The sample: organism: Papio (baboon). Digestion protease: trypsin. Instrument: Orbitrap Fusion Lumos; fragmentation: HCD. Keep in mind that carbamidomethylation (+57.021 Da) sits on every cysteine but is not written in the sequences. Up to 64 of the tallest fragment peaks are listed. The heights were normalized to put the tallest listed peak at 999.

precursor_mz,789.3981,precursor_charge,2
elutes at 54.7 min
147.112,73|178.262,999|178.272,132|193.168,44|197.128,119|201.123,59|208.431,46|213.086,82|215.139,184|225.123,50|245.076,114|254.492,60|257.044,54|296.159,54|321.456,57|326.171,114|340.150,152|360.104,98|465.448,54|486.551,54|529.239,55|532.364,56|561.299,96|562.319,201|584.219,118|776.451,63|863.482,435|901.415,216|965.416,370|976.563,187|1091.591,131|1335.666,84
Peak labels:
  147.112 y1 +K
  562.319 y5
  776.451 y7 +TI
  863.482 y8 +S
  976.563 y9 +I
  1091.591 y10 +D
  1335.666 y12 +DE
  225.123 b2-18
  340.150 b3-18
  584.219 b5-18
  215.139 a2
  360.104 int(DED)
Possible sequences:
#1 ELDEDISTISSIQK (prob. 99%)
Elemental formula: C66H112N16O28 | Calculated mass: 1576.7832 Da | Protein match: Ankyrin 2 (ANK2, A0A2I3MZ30) | Neutral mass: 1576.782 Da | Residues the ladder does not order: E1-L2, D3-E4, T8-I9, S10-Q13